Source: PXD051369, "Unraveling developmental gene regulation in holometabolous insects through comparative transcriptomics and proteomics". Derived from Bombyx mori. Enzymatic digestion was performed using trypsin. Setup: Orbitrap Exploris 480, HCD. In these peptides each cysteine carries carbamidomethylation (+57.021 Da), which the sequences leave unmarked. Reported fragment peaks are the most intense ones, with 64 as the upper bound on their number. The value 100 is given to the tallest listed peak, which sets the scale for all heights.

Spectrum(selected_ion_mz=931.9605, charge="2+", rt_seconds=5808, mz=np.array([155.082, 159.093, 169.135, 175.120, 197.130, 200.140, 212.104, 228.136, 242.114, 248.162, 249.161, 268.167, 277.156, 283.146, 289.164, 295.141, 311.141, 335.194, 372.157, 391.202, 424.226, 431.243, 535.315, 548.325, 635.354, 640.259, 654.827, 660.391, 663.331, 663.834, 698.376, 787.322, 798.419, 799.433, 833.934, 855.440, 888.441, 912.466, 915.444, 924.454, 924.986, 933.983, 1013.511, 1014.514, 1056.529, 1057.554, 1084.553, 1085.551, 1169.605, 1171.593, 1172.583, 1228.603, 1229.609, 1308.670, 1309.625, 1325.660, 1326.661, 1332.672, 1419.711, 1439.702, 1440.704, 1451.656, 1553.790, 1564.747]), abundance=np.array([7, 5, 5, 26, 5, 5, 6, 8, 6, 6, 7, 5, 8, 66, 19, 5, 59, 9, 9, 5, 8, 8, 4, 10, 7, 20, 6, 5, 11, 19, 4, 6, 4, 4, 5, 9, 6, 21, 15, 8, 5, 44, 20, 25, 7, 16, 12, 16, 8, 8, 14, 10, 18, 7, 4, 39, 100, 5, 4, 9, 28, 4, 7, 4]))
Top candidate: FYINPGSATGGYSPLYR
Match probability: 0.99
PTMs: none; Formula: C87H123N21O25; Calculated monoisotopic mass: 1861.8999 Da; Precursor mass error: +3.5 ppm; Intensity explained: 44%; Bond coverage: 13 of 16; Source protein: Vacuolar protein sorting-associated protein 29 (733048, A0A8R2HT71); Location: 128-144; Species: Bombyx mori; Neutral mass: 1861.906 Da
Matched peaks: 175.120 -> y(1); 242.114 -> int PGS; 283.146 -> a(2); 311.141 -> b(2); 391.202 -> int YIN; 424.226 -> b(3); 548.325 -> y(4); 635.354 -> y(5); 654.827 -> y(13)-NH3++; 663.331 -> y(13)++; 798.419 -> y(6); 855.440 -> y(7); 912.466 -> y(8); 1013.511 -> y(9); 1014.514 -> y(9) M+1; 1084.553 -> y(10); 1085.551 -> y(10) M+1; 1171.593 -> y(11); 1228.603 -> y(12); 1325.660 -> y(13); 1439.702 -> y(14)